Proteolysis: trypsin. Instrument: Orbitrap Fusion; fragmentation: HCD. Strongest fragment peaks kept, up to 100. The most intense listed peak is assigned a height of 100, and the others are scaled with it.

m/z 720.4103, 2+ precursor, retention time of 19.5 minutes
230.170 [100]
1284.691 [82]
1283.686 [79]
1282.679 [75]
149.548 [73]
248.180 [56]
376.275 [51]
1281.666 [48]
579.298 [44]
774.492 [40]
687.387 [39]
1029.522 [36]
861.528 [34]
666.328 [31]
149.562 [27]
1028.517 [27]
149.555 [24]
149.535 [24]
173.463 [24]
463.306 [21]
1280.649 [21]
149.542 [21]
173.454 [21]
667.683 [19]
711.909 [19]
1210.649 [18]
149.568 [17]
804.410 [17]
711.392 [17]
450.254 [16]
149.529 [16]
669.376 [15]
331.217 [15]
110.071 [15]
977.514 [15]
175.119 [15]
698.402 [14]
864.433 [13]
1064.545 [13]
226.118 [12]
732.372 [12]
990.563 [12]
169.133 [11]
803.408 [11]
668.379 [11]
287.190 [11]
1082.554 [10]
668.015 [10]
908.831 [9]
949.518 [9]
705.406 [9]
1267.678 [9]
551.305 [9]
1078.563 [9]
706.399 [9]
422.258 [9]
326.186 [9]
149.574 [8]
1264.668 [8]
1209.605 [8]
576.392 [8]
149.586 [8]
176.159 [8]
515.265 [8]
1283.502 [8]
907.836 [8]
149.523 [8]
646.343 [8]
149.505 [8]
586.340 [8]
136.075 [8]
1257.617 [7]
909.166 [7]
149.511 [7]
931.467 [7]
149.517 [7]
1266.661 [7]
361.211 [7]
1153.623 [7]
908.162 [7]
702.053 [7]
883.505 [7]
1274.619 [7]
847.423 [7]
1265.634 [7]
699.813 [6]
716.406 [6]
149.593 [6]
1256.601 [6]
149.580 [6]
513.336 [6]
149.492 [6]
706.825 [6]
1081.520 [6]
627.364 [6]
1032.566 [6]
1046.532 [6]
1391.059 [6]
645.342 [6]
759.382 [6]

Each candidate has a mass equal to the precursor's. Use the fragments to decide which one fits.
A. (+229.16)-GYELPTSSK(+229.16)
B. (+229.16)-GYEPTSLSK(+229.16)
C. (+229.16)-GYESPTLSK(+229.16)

Answer: C
Matched fragment ions of the b and y series: 10 for A, 12 for B and 14 for C.

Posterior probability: 0.99
Ion assignments:
y1 376.275
y2 463.306
y3 576.392
y5 774.492
y6 861.528
y7 990.563
y8 1153.623
b1 287.190
b2 450.254
b3 579.298
b4 666.328
b6 864.433
b7 977.514
b8 1064.545
b8-H2O 1046.532
a2 422.258
a3 551.305
a7 949.518
immonium Y 136.075
tag ion 230.170